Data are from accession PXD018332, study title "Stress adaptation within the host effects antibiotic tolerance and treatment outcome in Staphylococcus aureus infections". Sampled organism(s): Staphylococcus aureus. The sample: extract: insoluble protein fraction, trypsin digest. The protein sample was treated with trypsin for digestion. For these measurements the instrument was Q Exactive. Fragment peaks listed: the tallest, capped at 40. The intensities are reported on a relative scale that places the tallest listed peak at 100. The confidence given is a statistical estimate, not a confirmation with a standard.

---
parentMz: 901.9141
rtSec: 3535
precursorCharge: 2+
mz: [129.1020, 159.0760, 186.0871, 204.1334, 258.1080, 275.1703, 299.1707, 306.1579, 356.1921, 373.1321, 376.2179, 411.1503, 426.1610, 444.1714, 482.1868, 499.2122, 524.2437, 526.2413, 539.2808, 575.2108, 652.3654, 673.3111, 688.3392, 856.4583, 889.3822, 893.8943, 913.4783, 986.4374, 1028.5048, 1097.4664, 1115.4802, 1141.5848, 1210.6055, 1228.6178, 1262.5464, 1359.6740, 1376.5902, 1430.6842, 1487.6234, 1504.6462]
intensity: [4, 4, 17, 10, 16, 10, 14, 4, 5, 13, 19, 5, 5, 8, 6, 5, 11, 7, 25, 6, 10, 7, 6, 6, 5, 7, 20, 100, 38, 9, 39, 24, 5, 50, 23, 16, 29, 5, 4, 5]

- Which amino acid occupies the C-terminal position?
  Arginine [R].

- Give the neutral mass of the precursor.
  1801.814 Da = 2 × (m/z − 1.00728).

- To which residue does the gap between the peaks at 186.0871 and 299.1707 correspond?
  The spacing of 113.0836 matches leucine or isoleucine (L/I), whose residue mass is 113.0841.

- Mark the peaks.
  306.1579 [y2], 526.2413 [y4], 673.3111 [y5], 889.3822 [y7], 986.4374 [y8], 1115.4802 [y9], 1262.5464 [y10], 1376.5902 [y11], 1504.6462 [y12], 186.0871 [b2], 299.1707 [b3], 688.3392 [b6], 1097.4664 [y9-H2O], 1487.6234 [y12-NH3], 524.2437 [b5-NH3], 356.1921 [int. NLQ]

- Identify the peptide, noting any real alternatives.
  ANLQNFEPSEFGYMR (confident)

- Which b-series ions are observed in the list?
  b2, b3 and b6.

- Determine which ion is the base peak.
  The peak at m/z 986.4374 is the ion y8, which here means the last 8 residues (PSEFGYMR), charge 1+.

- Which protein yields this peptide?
  DNA mismatch repair protein MutS (mutS, P0C1S1), residues 464 to 478 (other genes whose proteins hold it: 2).